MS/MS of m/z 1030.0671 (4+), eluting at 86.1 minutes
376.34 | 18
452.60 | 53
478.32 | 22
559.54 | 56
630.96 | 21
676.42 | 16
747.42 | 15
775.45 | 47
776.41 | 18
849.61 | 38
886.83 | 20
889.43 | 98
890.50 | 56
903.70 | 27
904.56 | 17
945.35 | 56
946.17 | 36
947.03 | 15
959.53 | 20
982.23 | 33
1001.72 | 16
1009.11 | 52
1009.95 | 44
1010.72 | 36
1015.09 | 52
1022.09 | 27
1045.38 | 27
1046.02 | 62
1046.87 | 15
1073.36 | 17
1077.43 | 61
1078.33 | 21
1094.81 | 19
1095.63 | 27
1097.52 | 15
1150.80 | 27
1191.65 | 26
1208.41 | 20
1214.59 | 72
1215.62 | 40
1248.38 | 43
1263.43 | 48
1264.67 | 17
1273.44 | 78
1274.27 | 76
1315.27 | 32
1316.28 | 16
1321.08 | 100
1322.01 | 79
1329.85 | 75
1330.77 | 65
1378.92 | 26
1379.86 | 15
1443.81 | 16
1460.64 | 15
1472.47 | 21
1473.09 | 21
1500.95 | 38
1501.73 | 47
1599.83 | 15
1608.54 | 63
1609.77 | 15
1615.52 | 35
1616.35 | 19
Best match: (+229.16)-TFPTVNPSTGEVIC(+125.05)QVAEGNK(+229.16)EDVDK(+229.16)AVK(+229.16), probability 0.99
Chemical formula: C170[13C]16H302N40[15N]4O57S | Monoisotopic mass: 4116.2224 Da | Mass error: +4.1 ppm | Bonds covered: 14 of 28 | Source protein: Aldehyde dehydrogenase, mitochondrial (Aldh2, P47738)
Identified fragments:
376.34 | 18 (y1)
452.60 | 53 (y4(2+))
478.32 | 22 (b2)
559.54 | 56 (y6(2+))
630.96 | 21 (?)
676.42 | 16 (b4)
747.42 | 15 (a5)
775.45 | 47 (b5)
776.41 | 18 (b5 M+1)
849.61 | 38 (?)
886.83 | 20 (?)
889.43 | 98 (b6)
890.50 | 56 (b6 M+1)
903.70 | 27 (y4)
904.56 | 17 (y4 M+1)
945.35 | 56 (?)
946.17 | 36 (?)
947.03 | 15 (?)
959.53 | 20 (?)
982.23 | 33 (y20(3+))
1001.72 | 16 (y5-17)
1009.11 | 52 (?)
1009.95 | 44 (?)
1010.72 | 36 (?)
1015.09 | 52 (?)
1022.09 | 27 (?)
1045.38 | 27 (?)
1046.02 | 62 (?)
1046.87 | 15 (?)
1073.36 | 17 (b8)
1077.43 | 61 (?)
1078.33 | 21 (?)
1094.81 | 19 (?)
1095.63 | 27 (y14(2+))
1097.52 | 15 (?)
1150.80 | 27 (?)
1191.65 | 26 (?)
1208.41 | 20 (?)
1214.59 | 72 (?)
1215.62 | 40 (?)
1248.38 | 43 (b28(3+))
1263.43 | 48 (y28(3+))
1264.67 | 17 (?)
1273.44 | 78 (y16(2+))
1274.27 | 76 (?)
1315.27 | 32 (?)
1316.28 | 16 (?)
1321.08 | 100 (?)
1322.01 | 79 (?)
1329.85 | 75 (y17(2+))
1330.77 | 65 (?)
1378.92 | 26 (b21(2+))
1379.86 | 15 (?)
1443.81 | 16 (?)
1460.64 | 15 (?)
1472.47 | 21 (y20(2+))
1473.09 | 21 (?)
1500.95 | 38 (b23(2+))
1501.73 | 47 (?)
1599.83 | 15 (?)
1608.54 | 63 (?)
1609.77 | 15 (?)
1615.52 | 35 (?)
1616.35 | 19 (?)

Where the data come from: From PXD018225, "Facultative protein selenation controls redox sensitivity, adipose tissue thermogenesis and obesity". The sample analysed here came from Mus musculus. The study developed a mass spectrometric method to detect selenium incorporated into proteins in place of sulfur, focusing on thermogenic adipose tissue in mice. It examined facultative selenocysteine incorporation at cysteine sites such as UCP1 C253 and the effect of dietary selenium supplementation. Digested with trypsin. Spectra were acquired by CID fragmentation; the instrument was LTQ Orbitrap Velos. Fragments were measured at unit resolution, so match them within 0.5 m/z.